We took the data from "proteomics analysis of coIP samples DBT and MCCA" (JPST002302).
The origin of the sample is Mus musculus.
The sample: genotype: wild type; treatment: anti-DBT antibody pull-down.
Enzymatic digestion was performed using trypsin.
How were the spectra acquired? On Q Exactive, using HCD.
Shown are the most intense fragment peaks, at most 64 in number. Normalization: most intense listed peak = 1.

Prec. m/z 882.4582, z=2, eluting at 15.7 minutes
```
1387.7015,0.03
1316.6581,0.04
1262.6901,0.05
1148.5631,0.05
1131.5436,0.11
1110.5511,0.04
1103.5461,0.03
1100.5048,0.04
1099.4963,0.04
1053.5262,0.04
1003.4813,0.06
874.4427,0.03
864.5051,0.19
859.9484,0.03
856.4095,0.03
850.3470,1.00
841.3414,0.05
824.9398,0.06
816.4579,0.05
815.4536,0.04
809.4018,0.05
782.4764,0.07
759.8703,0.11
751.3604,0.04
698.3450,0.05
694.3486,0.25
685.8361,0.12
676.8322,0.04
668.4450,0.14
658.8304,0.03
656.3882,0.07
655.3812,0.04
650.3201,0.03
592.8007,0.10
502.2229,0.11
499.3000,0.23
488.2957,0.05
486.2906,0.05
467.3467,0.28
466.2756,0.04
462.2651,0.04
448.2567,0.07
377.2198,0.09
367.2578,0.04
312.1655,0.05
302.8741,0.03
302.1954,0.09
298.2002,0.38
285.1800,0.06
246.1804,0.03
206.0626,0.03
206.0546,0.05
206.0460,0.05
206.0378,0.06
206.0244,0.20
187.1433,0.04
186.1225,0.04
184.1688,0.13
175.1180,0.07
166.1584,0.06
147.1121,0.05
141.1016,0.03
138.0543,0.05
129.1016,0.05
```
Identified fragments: y1 at 147.1121 | y2 at 246.1804 | y3 at 377.2198 | y4 at 448.2567 | y11 at 1262.6901 | y14^2+ at 824.9398 | b4 at 502.2229 | b6 at 698.3450 | b8 at 856.4095 | b9 at 1003.4813 | b10 at 1131.5436 | b11 at 1316.6581 | b11^2+ at 658.8304 | b12 at 1387.7015 | b12^2+ at 694.3486 | b13^2+ at 759.8703 | b14^2+ at 809.4018 | y1-H2O at 129.1016 | b11-NH3^2+ at 650.3201 | b12-NH3^2+ at 685.8361 | b13-NH3^2+ at 751.3604 | a10 at 1103.5461
Sequence: DRTEPVTGFQK[Carbamidomethyl]AMVK
Conf.: 0.90
Elemental formula: C76H126N22O24S | Calculated mass: 1762.9036 Da | Bond coverage: 10 of 14 | Protein: Lipoamide acyltransferase component of branched-chain alpha-keto acid dehydrogenase complex, mitochondrial (Dbt, P53395) | Precursor neutral mass: 1762.902 Da | Stretches of unproven order: R2-E4, P5-V6, T7-G8